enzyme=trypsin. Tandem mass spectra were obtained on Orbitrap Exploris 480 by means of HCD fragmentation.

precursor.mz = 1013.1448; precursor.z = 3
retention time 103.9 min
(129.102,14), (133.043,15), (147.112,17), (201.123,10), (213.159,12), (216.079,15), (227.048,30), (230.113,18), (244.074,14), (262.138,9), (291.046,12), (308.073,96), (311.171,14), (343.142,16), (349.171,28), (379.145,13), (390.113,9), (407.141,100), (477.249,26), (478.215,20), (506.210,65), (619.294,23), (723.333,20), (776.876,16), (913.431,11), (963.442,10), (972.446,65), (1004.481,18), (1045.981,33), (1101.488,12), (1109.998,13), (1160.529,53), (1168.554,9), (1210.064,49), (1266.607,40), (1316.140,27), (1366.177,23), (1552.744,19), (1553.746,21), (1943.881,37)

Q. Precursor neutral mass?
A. Taking the proton mass 1.00728 off the m/z and then multiplying by 3 gives 3036.413 Da.

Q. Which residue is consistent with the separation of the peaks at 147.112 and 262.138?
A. The residue mass of aspartate (D) is 115.027, which matches the gap of 115.026.

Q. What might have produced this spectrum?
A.
1. C[Carbamidomethyl]M[Oxidation]VVIVTQFPSDQEMTRYIC[Carbamidomethyl]TISDK, probability 99%

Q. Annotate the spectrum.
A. 129.102: y1-H2O+, 133.043: a1+, 147.112: y1+, 201.123: internal VT, 213.159: internal VI, 230.113: internal TQ, 244.074: b2-CH4SO+, 262.138: y2+, 308.073: b2+, 343.142: b3-CH4SO+, 349.171: y3+, 379.145: a3+, 407.141: b3+, 478.215: a4+, 506.210: b4+, 619.294: b5+, 723.333: y6+, 963.442: y16-H2O++, 972.446: y16++, 1045.981: y17++, 1109.998: y18++, 1160.529: y19++, 1210.064: y20++, 1266.607: y21++, 1316.140: y22++, 1943.881: y16+

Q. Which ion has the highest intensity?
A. Ion: b3+. m/z: 407.141. Corresponds to the first 3 residues (CMV), charge 1+.

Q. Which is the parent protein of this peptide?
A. Ankyrin repeat domain-containing protein 17 isoform X1 (LOC113496677, A0A7E5VUF2), residues 1579 to 1603.

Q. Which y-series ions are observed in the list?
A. y1, y2, y3, y6, y16, y17, y18, y19, y20, y21 and y22.

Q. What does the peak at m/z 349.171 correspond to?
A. The peak at m/z 349.171 comes from y3+, that is, the last 3 residues (SDK), charge 1+.